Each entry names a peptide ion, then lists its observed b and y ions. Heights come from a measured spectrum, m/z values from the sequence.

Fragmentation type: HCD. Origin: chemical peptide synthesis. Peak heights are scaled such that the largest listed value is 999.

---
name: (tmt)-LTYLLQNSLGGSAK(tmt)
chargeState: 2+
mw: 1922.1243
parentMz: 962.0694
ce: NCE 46
mz: [343.254, 376.276, 444.302, 447.313, 534.345, 591.366, 607.365, 648.388, 720.449, 761.472, 833.533, 848.504, 961.592, 962.547, 1075.635]
abundance: [819, 340, 999, 160, 100, 110, 779, 210, 440, 60, 120, 60, 40, 40, 20]
annotation: ["b1", "y1", "b2", "y2", "y3", "y4", "b3", "y5", "b4", "y6", "b5", "y7", "b6", "y8", "b7"]

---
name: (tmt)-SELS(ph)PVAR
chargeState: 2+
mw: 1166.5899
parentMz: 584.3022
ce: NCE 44
mz: [175.119, 246.156, 317.202, 442.277, 446.245, 559.329]
abundance: [999, 90, 180, 340, 280, 100]
annotation: ["y1", "y2", "b1", "y4", "b2", "b3"]

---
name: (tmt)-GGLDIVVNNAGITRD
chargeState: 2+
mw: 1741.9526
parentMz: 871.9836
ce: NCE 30
mz: [287.192, 290.146, 344.213, 391.194, 457.297, 561.299, 572.324, 632.336, 685.408, 746.379, 784.477, 805.465, 860.422, 883.545, 959.490, 997.588, 1058.559, 1111.631, 1171.643, 1182.668, 1239.689, 1286.670, 1352.774, 1399.754, 1456.775]
abundance: [90, 26, 77, 51, 128, 51, 999, 90, 243, 51, 320, 397, 141, 218, 166, 64, 154, 64, 435, 51, 38, 90, 26, 26, 38]
annotation: ["b1", "y2", "b2", "y3", "b3", "y5", "b4", "y6", "b5", "y7", "b6", "b14(2+)", "y8", "b7", "y9", "b8", "y10", "b9", "y11", "b10", "b11", "y12", "b12", "y13", "y14"]

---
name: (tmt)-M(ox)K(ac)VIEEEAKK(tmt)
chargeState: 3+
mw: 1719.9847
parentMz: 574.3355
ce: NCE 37
mz: [252.689, 274.159, 288.208, 323.693, 352.729, 376.276, 377.206, 380.235, 417.250, 444.757, 481.771, 504.371, 509.278, 538.313, 547.311, 575.408, 646.380, 704.450, 759.464, 833.493, 888.506, 962.536, 1075.620]
abundance: [70, 599, 470, 300, 340, 879, 50, 90, 390, 80, 150, 719, 90, 70, 879, 929, 999, 659, 410, 579, 210, 450, 140]
annotation: ["y2(2+)", "b2(2+)", "y3(2+)", "b3(2+)", "y4(2+)", "y1", "b1", "b4(2+)", "y5(2+)", "b5(2+)", "y6(2+)", "y2", "b6(2+)", "y7(2+)", "b2", "y3", "b3", "y4", "b4", "y5", "b5", "y6", "y7"]

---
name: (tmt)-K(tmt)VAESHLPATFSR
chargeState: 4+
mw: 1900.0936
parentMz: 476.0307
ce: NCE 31
mz: [175.119, 262.151, 339.682, 343.752, 370.894, 379.270, 396.224, 408.589, 409.219, 440.940, 443.792, 487.308, 510.267, 555.837, 581.304, 612.379, 678.357, 791.441, 886.576, 973.608]
abundance: [40, 10, 440, 10, 230, 20, 20, 30, 40, 10, 180, 649, 210, 999, 230, 160, 999, 30, 20, 80]
annotation: ["y1", "y2", "y6(2+)", "b2(2+)", "b6(3+)", "b3(2+)", "y7(2+)", "b7(3+)", "y3", "b8(3+)", "b4(2+)", "b5(2+)", "y4", "b6(2+)", "y5", "b7(2+)", "y6", "y7", "b4", "b5"]

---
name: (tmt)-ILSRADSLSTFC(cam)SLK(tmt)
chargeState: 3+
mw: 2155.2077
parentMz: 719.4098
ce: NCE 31
mz: [343.254, 350.239, 368.715, 376.276, 385.758, 442.249, 443.271, 456.338, 486.787, 489.360, 543.329, 576.392, 586.845, 637.369, 710.904, 736.422, 790.919, 834.435, 850.946, 883.491, 885.536, 890.977, 907.488, 972.568, 984.539, 1071.571, 1085.652, 1172.684, 1184.655, 1271.687, 1273.731, 1420.800]
abundance: [180, 50, 70, 410, 20, 40, 999, 70, 80, 240, 70, 430, 120, 200, 200, 420, 160, 120, 50, 210, 70, 80, 140, 20, 130, 130, 30, 20, 30, 290, 120, 30]
annotation: ["b1", "b4(2+)", "y4(2+)", "y1", "b5(2+)", "y5(2+)", "b6(2+)", "b2", "b7(2+)", "y2", "b8(2+)", "y3", "b9(2+)", "b10(2+)", "b11(2+)", "y4", "b12(2+)", "b13(2+)", "y13(2+)", "y5", "b6", "b14(2+)", "y14(2+)", "b7", "y6", "y7", "b8", "b9", "y8", "y9", "b10", "b11"]

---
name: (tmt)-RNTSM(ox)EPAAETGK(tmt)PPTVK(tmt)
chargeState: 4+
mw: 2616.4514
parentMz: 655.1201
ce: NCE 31
mz: [250.661, 301.185, 337.226, 344.701, 376.276, 385.752, 418.218, 475.344, 482.740, 531.266, 552.003, 564.381, 566.785, 576.392, 592.892, 602.303, 616.661, 643.416, 649.012, 666.824, 673.445, 707.937, 715.045, 717.348, 743.456, 748.068, 770.497, 778.974, 827.501, 892.022, 924.488, 964.472]
abundance: [36, 109, 36, 18, 200, 436, 73, 73, 672, 91, 182, 36, 218, 36, 200, 236, 854, 327, 164, 164, 145, 291, 36, 91, 418, 54, 726, 164, 999, 73, 182, 109]
annotation: ["b2(2+)", "b3(2+)", "y4(2+)", "b4(2+)", "y1", "y5(2+)", "b5(2+)", "y2", "b6(2+)", "b7(2+)", "y12(3+)", "y6(2+)", "b8(2+)", "y3", "y7(2+)", "b9(2+)", "b13(3+)", "y8(2+)", "b14(3+)", "b10(2+)", "y4", "y9(2+)", "b16(3+)", "b11(2+)", "y10(2+)", "b17(3+)", "y5", "y11(2+)", "y12(2+)", "y13(2+)", "b13(2+)", "b6"]

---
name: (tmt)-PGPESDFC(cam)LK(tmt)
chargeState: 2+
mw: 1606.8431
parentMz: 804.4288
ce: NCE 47
mz: [327.223, 376.276, 384.244, 481.297, 489.360, 610.340, 649.390, 697.372, 796.459, 812.399, 911.486, 959.467, 998.518, 1119.498, 1281.635]
abundance: [110, 999, 719, 40, 300, 240, 210, 70, 190, 460, 30, 50, 30, 20, 20]
annotation: ["b1", "y1", "b2", "b3", "y2", "b4", "y3", "b5", "y4", "b6", "y5", "b7", "y6", "b8", "y9"]

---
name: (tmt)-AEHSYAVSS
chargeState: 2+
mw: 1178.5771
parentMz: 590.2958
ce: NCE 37
mz: [106.050, 193.082, 301.207, 327.674, 409.206, 430.250, 444.724, 494.258, 537.775, 567.309, 654.341, 817.404, 888.441, 987.510]
abundance: [20, 110, 30, 999, 719, 200, 839, 30, 10, 270, 400, 160, 220, 20]
annotation: ["y1", "y2", "b1", "b4(2+)", "b5(2+)", "b2", "b6(2+)", "b7(2+)", "b8(2+)", "b3", "b4", "b5", "b6", "b7"]